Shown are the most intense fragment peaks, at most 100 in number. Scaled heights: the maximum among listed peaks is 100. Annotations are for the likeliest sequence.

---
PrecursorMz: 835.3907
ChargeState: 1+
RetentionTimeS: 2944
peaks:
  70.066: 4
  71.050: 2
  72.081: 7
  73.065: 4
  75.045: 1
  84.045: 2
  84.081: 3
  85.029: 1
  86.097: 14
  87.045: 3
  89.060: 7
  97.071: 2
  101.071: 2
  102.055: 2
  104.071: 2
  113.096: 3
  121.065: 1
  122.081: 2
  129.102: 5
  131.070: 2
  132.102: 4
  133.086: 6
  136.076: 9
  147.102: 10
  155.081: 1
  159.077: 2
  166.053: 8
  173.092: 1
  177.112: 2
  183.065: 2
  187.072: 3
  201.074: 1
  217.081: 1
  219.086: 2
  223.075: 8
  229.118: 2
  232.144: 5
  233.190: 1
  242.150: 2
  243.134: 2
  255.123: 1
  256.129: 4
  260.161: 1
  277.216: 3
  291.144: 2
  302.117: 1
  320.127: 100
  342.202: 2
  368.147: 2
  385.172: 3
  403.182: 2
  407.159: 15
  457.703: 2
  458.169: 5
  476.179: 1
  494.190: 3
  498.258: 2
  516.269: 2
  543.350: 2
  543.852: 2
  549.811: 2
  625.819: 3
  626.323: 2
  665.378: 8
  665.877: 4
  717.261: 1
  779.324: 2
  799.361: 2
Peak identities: 166.05 (y1+ +M(ox)), 223.08 (y2+ +G), 320.13 (y3+ +P), 407.16 (y4+ +S), 494.19 (y5+ +S), 229.12 (b2+ +LD), 342.20 (b3+ +I), 516.27 (b5+ +SS), 102.06 (y1-CH4SO+), 159.08 (y2-CH4SO+), 256.13 (y3-CH4SO+), 302.12 (y3-H2O+), 476.18 (y5-H2O+), 498.26 (b5-H2O+), 155.08 (int PG), 403.18 (int DISS), 70.07 (Imm-P), 86.10 (Imm-L/I)
Rank 1: LDISSPGM(ox) (prob. 99%)
Molecular formula: C34H58N8O14S
Calculated mass: 834.3793 Da
Precursor error: +4.9 ppm
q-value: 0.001
Organism: Homo sapiens
Residues whose order the peaks leave open: L1-D2

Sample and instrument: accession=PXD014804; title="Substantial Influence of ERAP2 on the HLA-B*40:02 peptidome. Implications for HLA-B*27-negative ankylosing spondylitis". Taxon: Homo sapiens. Conditions of this sample: strain: HMy2.C1R transfected with HLA-B*40:02; material: B lymphoblastoid cells; extract: HLA class I-bound peptides (W6/32 immunoaffinity, acid elution). No protease digestion was performed before the peptides were measured. Run on Q Exactive, fragmented with HCD.